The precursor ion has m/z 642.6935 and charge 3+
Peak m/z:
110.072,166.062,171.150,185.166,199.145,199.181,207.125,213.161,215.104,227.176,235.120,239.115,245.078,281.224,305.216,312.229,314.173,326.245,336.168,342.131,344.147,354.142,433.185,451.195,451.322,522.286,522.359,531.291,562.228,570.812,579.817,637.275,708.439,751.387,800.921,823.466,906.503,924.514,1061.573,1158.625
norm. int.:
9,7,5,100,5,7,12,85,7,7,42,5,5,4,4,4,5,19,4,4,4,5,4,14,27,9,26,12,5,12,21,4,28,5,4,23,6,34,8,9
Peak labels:
451.322 y1
522.359 y2
708.439 y3
823.466 y4
924.514 y5
1061.573 y6
531.291 y6++
1158.625 y7
579.817 y7++
751.387 y10++
800.921 y11++
213.161 b2
326.245 b3
906.503 y5-H2O
522.286 y6-H2O++
570.812 y7-H2O++
185.166 a2
171.150 internal VV-CO
199.145 internal VV
199.181 internal LL-CO
207.125 internal PH-CO
215.104 internal VD
227.176 internal LL
235.120 internal PH
239.115 internal HT
245.078 internal DE
312.229 internal LVV
314.173 internal VVD
336.168 internal PHT
342.131 internal DEP
344.147 internal VDE
354.142 internal HTD
451.195 internal PHTD
637.275 internal PHTDW
110.072 immonium H
305.216 tag ion
Match: VLLVVDEPHTDWAK[+304.2071]
ID confidence: firm, 99%
Alternatives: none
Molecular formula: C83[13C]7H141N19[15N]2O25; Theoretical neutral mass: 1925.0583 Da; Precursor mass error: +0.2 ppm; Matched intensity: 97%; Cleavages seen: 10 of 13; Observed mass: 1925.059 Da

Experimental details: Sample source (organism): Mus musculus. Conditions of this sample: strain: Ts65Dn x B6C3F1 offspring; material: cerebral cortex synaptic fraction; extract: Triton-insoluble synaptic fraction. The protein sample was treated with trypsin for digestion. The spectra were recorded on Orbitrap Fusion.